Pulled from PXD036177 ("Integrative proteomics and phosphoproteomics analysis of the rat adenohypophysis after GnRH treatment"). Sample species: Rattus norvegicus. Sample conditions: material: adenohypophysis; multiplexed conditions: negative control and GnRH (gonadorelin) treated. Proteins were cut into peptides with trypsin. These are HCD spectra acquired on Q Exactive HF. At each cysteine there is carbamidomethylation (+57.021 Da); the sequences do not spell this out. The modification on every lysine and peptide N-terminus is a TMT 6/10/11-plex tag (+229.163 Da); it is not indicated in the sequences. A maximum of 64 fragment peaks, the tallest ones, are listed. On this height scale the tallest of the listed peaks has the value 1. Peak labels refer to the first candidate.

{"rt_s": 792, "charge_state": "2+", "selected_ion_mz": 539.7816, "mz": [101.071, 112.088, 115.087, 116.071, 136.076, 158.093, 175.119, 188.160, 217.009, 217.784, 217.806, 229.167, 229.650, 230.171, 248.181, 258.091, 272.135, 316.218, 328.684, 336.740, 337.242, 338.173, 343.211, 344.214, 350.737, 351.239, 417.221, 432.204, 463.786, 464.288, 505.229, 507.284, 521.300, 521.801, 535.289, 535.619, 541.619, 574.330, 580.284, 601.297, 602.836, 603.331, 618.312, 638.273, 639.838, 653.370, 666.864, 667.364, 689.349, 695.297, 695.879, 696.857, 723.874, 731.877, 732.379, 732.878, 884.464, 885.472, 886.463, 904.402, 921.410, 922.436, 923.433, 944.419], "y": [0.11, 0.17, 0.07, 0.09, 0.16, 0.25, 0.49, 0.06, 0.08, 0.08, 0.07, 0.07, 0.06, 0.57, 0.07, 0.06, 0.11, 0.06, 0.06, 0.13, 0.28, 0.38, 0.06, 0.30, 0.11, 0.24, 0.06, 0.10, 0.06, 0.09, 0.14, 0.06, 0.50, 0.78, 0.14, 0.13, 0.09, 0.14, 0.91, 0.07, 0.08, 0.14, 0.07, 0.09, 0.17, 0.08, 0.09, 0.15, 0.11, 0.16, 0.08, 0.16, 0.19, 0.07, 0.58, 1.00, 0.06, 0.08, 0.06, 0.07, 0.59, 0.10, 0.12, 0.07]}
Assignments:
tag ion	230.17
y1	175.12
y1-17	158.09
imm R-17	112.09
b2	505.23
y5	574.33
b4	689.35
imm Q	101.07
b3	618.31
Candidate: CDLASQR, fairly confident
Modified residues: only the fixed ones | Theoretical neutral mass: 1077.5440 Da | Source protein: small monomeric GTPase (Rab39a, D3ZZP2) | Protein positions: 129-135 | Protein's organism: Rattus norvegicus | Observed mass: 1077.549 Da | Residues whose order the peaks leave open: C1-D2, S5-Q6